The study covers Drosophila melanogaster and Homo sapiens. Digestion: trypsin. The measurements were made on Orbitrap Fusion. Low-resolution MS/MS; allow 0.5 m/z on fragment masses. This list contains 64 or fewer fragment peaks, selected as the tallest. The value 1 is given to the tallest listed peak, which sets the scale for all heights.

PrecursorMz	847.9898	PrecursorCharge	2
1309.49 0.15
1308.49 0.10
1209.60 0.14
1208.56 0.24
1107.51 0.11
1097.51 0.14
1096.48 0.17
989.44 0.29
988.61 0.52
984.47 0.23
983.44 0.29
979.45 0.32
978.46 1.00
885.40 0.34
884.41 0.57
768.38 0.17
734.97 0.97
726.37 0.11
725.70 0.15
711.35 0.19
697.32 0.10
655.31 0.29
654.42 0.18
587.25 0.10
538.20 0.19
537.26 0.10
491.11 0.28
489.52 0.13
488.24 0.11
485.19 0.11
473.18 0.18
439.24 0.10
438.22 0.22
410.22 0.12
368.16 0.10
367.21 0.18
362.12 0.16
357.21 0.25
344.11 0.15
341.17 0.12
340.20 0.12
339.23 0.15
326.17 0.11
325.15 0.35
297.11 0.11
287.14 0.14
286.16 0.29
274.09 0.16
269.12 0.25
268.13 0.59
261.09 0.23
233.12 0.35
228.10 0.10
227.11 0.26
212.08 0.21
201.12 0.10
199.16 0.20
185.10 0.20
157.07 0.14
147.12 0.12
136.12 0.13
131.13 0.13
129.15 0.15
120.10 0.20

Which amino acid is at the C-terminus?
Lysine, i.e. K.

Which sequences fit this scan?
1) LLPYTEPIGGPLSPLK - 0.99

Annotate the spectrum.
136.12 [immonium Y] | 147.12 [y1] | 199.16 [a2] | 227.11 [b2] | 339.23 [y3-H2O] | 357.21 [y3] | 654.42 [y6] | 711.35 [y7] | 734.97 [y14(2+)] | 768.38 [y8] | 978.46 [y10] | 979.45 [y10 13C] | 1107.51 [y11] | 1208.56 [y12] | 1209.60 [y12 13C]

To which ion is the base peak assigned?
The ion observed at m/z 978.46 is y10. It represents the last 10 residues (PIGGPLSPLK), charge 1+.

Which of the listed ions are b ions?
b2.

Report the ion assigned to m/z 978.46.
mz=978.46; ion=y10; description=the last 10 residues (PIGGPLSPLK), charge 1+